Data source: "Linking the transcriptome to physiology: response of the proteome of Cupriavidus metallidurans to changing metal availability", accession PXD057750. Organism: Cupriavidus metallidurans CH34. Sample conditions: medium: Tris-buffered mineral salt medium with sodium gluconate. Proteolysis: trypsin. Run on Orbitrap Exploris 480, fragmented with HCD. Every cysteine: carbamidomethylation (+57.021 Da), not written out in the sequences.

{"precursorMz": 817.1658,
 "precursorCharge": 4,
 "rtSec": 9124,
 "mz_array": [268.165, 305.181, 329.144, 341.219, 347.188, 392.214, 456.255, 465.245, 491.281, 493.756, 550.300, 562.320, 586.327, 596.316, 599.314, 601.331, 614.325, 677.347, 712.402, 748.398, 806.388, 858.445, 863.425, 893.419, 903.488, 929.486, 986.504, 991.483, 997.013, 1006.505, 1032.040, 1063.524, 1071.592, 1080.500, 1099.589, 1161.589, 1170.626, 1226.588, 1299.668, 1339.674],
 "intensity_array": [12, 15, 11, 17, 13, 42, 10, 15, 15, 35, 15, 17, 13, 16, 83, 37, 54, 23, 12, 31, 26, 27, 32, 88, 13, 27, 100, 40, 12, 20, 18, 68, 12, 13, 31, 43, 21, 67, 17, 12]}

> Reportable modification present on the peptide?
No, none.

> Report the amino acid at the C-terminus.
Residue: lysine (K).

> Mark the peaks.
y3 +SAK at 305.181 | y4 +S at 392.214 | y5 +V at 491.281 | y6 +A at 562.320 | y7 +D at 677.347 | y8 +E at 806.388 | y9 +S at 893.419 | y10 +I at 1006.505 | y11 +G at 1063.524 | y12 +Y at 1226.588 | y13 +I at 1339.674 | b4 at 456.255 | b6 +GT at 614.325 | b8 +PF at 858.445 | b9 +A at 929.486 | b9(2+) at 465.245 | b10 +G at 986.504 | b10(2+) at 493.756 | b11 +L at 1099.589 | b11(2+) at 550.300 | b12 +A at 1170.626 | b13 +E at 1299.668 | b6-18 at 596.316 | b7-18(2+) at 347.188 | a6 at 586.327 | a11 at 1071.592 | internal GPL at 268.165 | internal AEQ at 329.144

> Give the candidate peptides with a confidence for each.
- RAVEGTPFAGLAEQMTGPLIYGISEDAVSSAK 0.99

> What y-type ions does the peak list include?
y3, y4, y5, y6, y7, y8, y9, y10, y11, y12 and y13.

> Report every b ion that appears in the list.
b4, b6, b8, b9, b10, b11, b12 and b13.

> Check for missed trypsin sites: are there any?
The sequence shows 1: after R1.